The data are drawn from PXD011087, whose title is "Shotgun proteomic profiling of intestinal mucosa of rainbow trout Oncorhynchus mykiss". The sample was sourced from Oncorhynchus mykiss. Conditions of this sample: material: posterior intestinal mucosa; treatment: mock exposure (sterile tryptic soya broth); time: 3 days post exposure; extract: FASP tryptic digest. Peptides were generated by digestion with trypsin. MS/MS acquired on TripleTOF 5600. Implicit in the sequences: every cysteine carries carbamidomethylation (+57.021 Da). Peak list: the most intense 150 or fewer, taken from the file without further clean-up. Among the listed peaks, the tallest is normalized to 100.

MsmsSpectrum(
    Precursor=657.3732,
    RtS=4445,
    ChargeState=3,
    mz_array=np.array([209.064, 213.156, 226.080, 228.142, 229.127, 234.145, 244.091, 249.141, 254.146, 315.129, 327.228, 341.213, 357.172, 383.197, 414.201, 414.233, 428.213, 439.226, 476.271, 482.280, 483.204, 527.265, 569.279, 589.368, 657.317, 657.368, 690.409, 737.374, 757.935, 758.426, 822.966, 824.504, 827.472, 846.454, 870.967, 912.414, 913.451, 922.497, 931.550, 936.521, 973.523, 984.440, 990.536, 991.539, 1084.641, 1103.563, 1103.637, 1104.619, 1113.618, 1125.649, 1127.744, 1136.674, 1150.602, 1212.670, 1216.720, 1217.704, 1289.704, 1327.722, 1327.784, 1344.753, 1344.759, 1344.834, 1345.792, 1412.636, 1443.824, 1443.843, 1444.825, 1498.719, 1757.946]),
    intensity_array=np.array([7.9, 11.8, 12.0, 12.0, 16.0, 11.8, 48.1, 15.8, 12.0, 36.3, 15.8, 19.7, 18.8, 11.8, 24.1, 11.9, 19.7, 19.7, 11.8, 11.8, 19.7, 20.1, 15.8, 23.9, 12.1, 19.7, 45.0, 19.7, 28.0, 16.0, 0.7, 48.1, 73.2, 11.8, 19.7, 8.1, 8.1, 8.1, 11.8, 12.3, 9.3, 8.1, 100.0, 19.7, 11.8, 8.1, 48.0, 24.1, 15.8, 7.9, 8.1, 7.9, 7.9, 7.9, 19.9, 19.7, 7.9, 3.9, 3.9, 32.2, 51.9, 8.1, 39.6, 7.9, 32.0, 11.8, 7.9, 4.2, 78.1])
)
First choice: VLNEAVGALLYHTITLSR [0.99]
Modifications: none; Elemental formula: C89H148N24O26; Calculated monoisotopic mass: 1969.0997 Da; Precursor error: -1.0 ppm; Share of listed intensity explained: 58%; Measured neutral mass: 1969.098 Da
Ion assignments:
mz,ion
213.156,b2
226.080,internal-NE-H2O
244.091,internal-NE
315.129,internal-NEA
357.172,internal-LNE
414.233,y7(2+)
428.213,internal-LNEA
439.226,b4-NH3
589.368,y5
657.368,precursor(3+)
690.409,y6
737.374,b8-NH3
757.935,y14(2+)
827.472,y7
846.454,b16-NH3(2+)
870.967,y16-NH3(2+)
973.523,y8-NH3
990.536,y8
991.539,y8 isotope
1103.637,y9
1125.649,b11-H2O
1216.720,y10
1327.722,y12-NH3
1344.759,y12
1443.824,y13
1444.825,y13 isotope
1757.946,y16